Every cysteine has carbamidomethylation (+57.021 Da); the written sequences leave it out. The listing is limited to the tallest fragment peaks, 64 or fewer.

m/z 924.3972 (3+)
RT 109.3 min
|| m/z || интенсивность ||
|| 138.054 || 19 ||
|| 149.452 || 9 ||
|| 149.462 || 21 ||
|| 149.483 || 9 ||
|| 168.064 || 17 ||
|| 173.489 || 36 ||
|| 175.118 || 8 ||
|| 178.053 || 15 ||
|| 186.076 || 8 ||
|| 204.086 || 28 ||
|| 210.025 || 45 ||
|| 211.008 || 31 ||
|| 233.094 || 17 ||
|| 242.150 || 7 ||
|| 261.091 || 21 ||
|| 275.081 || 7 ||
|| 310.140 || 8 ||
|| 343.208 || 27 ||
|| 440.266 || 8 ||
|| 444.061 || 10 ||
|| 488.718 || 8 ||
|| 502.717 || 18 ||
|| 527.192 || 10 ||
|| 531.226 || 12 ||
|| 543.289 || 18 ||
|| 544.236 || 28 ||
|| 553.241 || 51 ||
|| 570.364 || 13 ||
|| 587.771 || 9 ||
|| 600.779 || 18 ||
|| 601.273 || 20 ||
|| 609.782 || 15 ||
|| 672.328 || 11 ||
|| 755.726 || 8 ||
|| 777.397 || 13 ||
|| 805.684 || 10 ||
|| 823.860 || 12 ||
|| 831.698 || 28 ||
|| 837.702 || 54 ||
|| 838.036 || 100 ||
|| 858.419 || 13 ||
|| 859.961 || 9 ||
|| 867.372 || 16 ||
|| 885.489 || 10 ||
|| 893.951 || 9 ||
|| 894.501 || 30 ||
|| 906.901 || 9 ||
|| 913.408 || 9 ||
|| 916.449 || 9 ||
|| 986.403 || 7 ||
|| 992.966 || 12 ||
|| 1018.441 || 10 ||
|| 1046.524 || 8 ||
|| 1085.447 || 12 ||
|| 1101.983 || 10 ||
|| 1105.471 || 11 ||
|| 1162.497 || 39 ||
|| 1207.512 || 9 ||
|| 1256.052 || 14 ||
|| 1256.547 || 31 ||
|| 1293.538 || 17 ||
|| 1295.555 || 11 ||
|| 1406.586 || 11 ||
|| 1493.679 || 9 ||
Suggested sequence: MEPPDGCPGSVHTLMGSCWEAEPAR (prob. 0.99)
Mods: only the fixed ones | Chemical formula: C115H175N33O39S4 | Monoisotopic mass: 2770.1608 Da | Precursor error: +3.2 ppm | Explained intensity: 46% | Bond coverage: 12 of 24 | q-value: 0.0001 | Neutral mass: 2770.170 Da | Order taken from the database: M1-E2, P4-C7, P8-L14, A21-E22, P23-A24
Interpreted peaks:
ion	m/z
y1	175.118
a2	233.094
b2	261.091
int(PPD)	310.140
y3	343.208
int(PPDGC)	527.192
y5	543.289
y9-H2O++	544.236
y9++	553.241
y6	672.328
y23+++	837.702
y23+++ isotope	838.036
y7	858.419
y16-H2O++	906.901
y18++	992.966
y8	1018.441
y9	1105.471
y10	1162.497
y22++	1207.512
y23++	1256.052
y23++ isotope	1256.547
y11	1293.538

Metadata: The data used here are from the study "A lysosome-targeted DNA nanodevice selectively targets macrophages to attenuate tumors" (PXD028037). The sample originates from Mus musculus. The study asks why tumor-associated macrophages cross-present antigens poorly, linking this to hyperactive lysosomal cysteine protease activity, and tests a lysosome-targeted DNA nanodevice (E64-DNA) that inhibits these proteases in mouse tumor models. Proteomics compared whole-cell lysates of M1 and M2 bone marrow-derived macrophages and sorted M1-like and M2-like tumor-associated macrophages. Cleavage enzyme: trypsin. Spectra were recorded on Orbitrap Fusion Lumos using HCD fragmentation.